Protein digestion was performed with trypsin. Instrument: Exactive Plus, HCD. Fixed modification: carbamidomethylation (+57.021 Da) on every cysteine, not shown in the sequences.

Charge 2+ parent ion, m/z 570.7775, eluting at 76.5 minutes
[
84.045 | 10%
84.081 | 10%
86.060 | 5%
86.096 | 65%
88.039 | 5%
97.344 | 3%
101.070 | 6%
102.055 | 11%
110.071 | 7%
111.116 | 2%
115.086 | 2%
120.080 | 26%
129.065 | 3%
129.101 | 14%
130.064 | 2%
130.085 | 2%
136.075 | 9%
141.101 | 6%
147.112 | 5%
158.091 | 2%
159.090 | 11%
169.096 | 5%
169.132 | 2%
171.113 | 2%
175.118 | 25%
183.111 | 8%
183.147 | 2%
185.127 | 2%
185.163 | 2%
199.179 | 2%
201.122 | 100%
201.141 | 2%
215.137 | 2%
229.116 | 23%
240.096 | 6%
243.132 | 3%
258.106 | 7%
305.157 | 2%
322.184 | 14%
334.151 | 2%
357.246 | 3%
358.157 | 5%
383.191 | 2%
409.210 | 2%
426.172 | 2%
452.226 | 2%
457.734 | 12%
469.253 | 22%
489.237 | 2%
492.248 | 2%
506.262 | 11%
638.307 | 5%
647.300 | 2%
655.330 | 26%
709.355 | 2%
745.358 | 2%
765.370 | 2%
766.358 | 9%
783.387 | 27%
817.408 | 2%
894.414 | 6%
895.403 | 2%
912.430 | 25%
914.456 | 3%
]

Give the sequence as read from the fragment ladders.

Precursor m/z 570.7775 at 2+ works out to 1139.540 Da neutral mass.

From the C-terminus, the y series, with water plus one proton (19.018) as its origin:
y1 175.118: +156.100 = R
y2 322.184: +147.066 = F
y3 469.253: +147.069 = F
y4 655.330: +186.077 = W
y5 783.387: +128.057 = Q
y6 912.430: +129.043 = E
Subtract the last y ion from the whole peptide (MH+): 228.12 = a gap that may be D + L/I, or E + V (this step gives no order)

b ladder (N-terminus first), start = proton (1.007):
b2 229.116: +228.109 = a gap that may be D + L/I, or E + V, or M + P (this step gives no order)
b3 358.157: +129.041 = E

Together the steps give [228.109]EQWFFR, with each open stretch written as its mass.

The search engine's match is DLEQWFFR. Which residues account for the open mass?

Gap 228.109 -> DL (228.111)
Calculated mass 1139.540 Da; observed 1139.540 Da.

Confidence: 99%
Explained peaks: 84.045 -> immonium E-H2O; 86.096 -> immonium L/I; 88.039 -> a1; 101.070 -> immonium Q; 102.055 -> immonium E; 120.080 -> immonium F; 158.091 -> y1-NH3; 159.090 -> immonium W; 175.118 -> y1; 201.122 -> a2; 215.137 -> internal LE-CO; 229.116 -> b2; 240.096 -> internal EQ-H2O; 243.132 -> internal LE; 258.106 -> internal EQ; 305.157 -> y2-NH3; 322.184 -> y2; 334.151 -> internal WF; 358.157 -> b3; 452.226 -> y3-NH3; 469.253 -> y3; 638.307 -> y4-NH3; 655.330 -> y4; 766.358 -> y5-NH3; 783.387 -> y5; 894.414 -> y6-H2O; 895.403 -> y6-NH3; 912.430 -> y6